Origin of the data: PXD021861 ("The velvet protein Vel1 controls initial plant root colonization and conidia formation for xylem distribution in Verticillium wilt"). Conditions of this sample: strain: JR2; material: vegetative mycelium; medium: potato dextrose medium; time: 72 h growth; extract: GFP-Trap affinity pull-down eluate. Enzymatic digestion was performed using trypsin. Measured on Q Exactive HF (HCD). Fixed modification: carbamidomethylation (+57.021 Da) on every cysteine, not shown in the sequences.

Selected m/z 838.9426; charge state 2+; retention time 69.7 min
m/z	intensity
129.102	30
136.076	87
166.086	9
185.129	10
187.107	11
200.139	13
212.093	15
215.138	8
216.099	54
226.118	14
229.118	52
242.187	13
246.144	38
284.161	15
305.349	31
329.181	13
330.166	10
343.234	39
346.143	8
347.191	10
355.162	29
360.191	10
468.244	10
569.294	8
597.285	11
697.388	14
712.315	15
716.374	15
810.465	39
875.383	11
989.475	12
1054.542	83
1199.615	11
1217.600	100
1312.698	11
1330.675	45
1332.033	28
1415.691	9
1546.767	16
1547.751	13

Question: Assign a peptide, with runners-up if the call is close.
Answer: KLTPQEIEDYLTNL
How sure: almost certain, 99%

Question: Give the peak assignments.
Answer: 246.144 -> y2, 347.191 -> y3, 242.187 -> b2, 343.234 -> b3, 697.388 -> b6, 810.465 -> b7, 1054.542 -> b9, 1217.600 -> b10, 1330.675 -> b11, 716.374 -> b12²⁺, 229.118 -> y2-NH3, 329.181 -> y3-H2O, 330.166 -> y3-NH3, 1199.615 -> b10-H2O, 1312.698 -> b11-H2O, 215.138 -> internal LT, 216.099 -> internal TN, 226.118 -> internal PQ, 355.162 -> internal PQE, 468.244 -> internal PQEI, 597.285 -> internal PQEIE, 712.315 -> internal PQEIED, 136.076 -> imm Y